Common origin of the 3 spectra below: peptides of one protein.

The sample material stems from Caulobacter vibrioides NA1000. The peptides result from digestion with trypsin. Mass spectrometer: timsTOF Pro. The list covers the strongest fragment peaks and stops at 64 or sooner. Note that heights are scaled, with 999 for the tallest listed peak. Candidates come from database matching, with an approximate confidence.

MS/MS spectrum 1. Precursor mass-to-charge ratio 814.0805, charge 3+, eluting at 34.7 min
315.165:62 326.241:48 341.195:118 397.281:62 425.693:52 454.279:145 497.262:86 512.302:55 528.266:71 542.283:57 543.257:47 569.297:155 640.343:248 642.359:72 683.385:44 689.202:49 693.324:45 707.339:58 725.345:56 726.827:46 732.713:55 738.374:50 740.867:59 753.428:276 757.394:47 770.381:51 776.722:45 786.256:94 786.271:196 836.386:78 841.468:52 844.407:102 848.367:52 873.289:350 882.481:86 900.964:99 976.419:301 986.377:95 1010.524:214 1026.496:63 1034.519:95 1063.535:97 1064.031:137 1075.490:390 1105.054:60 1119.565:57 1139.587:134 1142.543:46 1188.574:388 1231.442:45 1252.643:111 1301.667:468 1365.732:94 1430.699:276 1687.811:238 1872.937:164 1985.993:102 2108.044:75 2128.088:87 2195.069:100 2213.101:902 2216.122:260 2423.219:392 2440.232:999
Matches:
  NISGTNHDHVLLEQELADLHGK, probability 99%
Assignments: 341.20 = y(3), 454.28 = y(4), 569.30 = y(5), 640.34 = y(6), 753.43 = y(7), 882.48 = y(8), 1010.52 = y(9), 1139.59 = y(10), 1252.64 = y(11), 1365.73 = y(12), 683.39 = y(12)++, 1063.54 = y(19)++, 2213.10 = y(20), 738.37 = y(20)+++, 315.17 = b(3), 976.42 = b(9), 1075.49 = b(10), 1188.57 = b(11), 1301.67 = b(12), 1430.70 = b(13), 1687.81 = b(15), 844.41 = b(15)++, 900.96 = b(16)++, 497.26 = y(9)-NH3++, 1026.50 = y(18)-NH3++, 2108.04 = y(19)-H2O, 2195.07 = y(20)-H2O, 707.34 = b(13)-NH3++, 2440.23 = p, 1064.03 = y(19)++ isotope

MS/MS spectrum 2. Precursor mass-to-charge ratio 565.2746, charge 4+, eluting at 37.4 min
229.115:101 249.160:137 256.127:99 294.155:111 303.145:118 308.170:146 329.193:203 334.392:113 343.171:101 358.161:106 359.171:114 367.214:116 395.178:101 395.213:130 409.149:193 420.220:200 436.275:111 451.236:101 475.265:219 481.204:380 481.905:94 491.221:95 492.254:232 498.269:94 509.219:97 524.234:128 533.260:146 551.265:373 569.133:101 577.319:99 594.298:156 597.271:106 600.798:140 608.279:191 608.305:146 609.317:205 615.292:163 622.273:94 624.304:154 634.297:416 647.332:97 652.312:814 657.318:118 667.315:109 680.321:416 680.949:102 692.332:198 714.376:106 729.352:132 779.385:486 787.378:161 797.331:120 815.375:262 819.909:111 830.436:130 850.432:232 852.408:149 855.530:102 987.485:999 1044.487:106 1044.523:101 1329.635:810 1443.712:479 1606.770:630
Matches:
  KYGAMTYLDEVHAVGMYGPR, probability 99%
Assignments: 329.19 = y(3), 492.25 = y(4), 680.32 = y(6), 779.39 = y(7), 850.43 = y(8), 987.49 = y(9), 608.31 = y(11)++, 1443.71 = y(13), 481.91 = y(13)+++, 1606.77 = y(14), 420.22 = b(4), 551.27 = b(5), 652.31 = b(6), 815.38 = b(7), 533.26 = b(5)-H2O, 634.30 = b(6)-H2O, 787.38 = a(7), 308.17 = int(VHA), 358.16 = int(LDE), 481.20 = int(DEVH)

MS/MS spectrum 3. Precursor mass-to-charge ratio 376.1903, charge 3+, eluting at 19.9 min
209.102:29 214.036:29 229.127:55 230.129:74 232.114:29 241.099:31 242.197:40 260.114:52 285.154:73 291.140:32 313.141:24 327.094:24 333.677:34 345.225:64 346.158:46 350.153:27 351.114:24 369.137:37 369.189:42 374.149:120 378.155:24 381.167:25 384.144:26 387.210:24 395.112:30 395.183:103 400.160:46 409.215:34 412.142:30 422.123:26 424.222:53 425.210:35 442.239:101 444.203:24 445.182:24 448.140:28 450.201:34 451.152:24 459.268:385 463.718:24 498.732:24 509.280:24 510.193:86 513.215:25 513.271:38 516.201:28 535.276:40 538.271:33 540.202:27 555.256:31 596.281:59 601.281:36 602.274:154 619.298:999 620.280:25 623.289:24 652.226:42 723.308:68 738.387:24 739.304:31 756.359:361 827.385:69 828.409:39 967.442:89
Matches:
  LWAHC(+57.02)NVAR, probability 99%
Assignments: 345.23 = y(3), 459.27 = y(4), 619.30 = y(5), 756.36 = y(6), 229.13 = y(2)-NH3, 442.24 = y(4)-NH3, 602.27 = y(5)-NH3, 498.73 = y(8)-NH3++, 209.10 = int(AH), 285.15 = int(NVA), 369.14 = int(AHC(+57.02)), 374.15 = int(C(+57.02)NV), 395.18 = int(WAH), 412.14 = int(HC(+57.02)N)

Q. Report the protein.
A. 5-aminolevulinate synthase (CCNA_01417, A0A0H3C6H4).

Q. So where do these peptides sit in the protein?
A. NISGTNHDHVLLEQELADLHGK (85-106), KYGAMTYLDEVHAVGMYGPR (206-225), LWAHCNVAR (394-402).

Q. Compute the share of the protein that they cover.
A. The covered part amounts to 51 of 408 residues (12%).